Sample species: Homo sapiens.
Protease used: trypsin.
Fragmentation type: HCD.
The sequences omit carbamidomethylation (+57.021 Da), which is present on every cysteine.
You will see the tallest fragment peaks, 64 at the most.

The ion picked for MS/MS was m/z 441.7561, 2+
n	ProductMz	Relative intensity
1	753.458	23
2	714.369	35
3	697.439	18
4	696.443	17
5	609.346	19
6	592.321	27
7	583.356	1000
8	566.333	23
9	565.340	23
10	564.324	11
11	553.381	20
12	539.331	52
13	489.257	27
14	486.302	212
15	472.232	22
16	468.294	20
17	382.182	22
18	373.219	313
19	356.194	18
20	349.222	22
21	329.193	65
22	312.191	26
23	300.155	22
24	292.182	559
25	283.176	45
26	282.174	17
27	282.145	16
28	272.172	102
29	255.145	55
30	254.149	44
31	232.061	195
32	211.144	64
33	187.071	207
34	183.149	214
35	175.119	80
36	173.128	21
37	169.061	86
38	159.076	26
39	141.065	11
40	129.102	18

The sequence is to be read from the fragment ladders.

With m/z 441.7561 and charge 2+, the precursor has a neutral mass of 881.498 Da.

The y ladder begins at 19.018 (water plus a proton) and is read from the C-terminus:
y1 175.119: +156.101 = R
y2 272.172: +97.053 = P
y3 373.219: +101.047 = T
y4 486.302: +113.083 = L/I
y5 583.356: +97.054 = P
y6 696.443: +113.087 = L/I
y7 753.458: +57.015 = G
From the end of the y ladder to the whole peptide (MH+): 129.05 = tentatively E

b ions in order from the N-terminus, measured from a proton (1.007):
b 187.071: +186.064 = a gap, perhaps W, or A + D, or E + G
b 300.155: +113.084 = L/I

Partial sequence: [gap 129.05]GLPLTPR. Any L could be I.

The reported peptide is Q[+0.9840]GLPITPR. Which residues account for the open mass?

129.05 = Q[+0.9840] (calculated 129.043)
Total: 881.497 Da calculated, 881.498 Da from the precursor.

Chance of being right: 99%
Identified fragments: {"175.119": "y1 +R", "272.172": "y2 +P", "373.219": "y3 +T", "486.302": "y4 +I", "583.356": "y5 +P", "292.182": "y5++", "696.443": "y6 +L", "753.458": "y7 +G", "187.071": "b2 +Q[+0.9840]G", "300.155": "b3 +L", "255.145": "y2-NH3", "356.194": "y3-NH3", "468.294": "y4-H2O", "565.340": "y5-H2O", "566.333": "y5-NH3", "283.176": "y5-H2O++", "169.061": "b2-H2O", "282.145": "b3-H2O", "159.076": "a2", "183.149": "internal-LP-CO", "211.144": "internal-LP", "312.191": "internal-PIT"}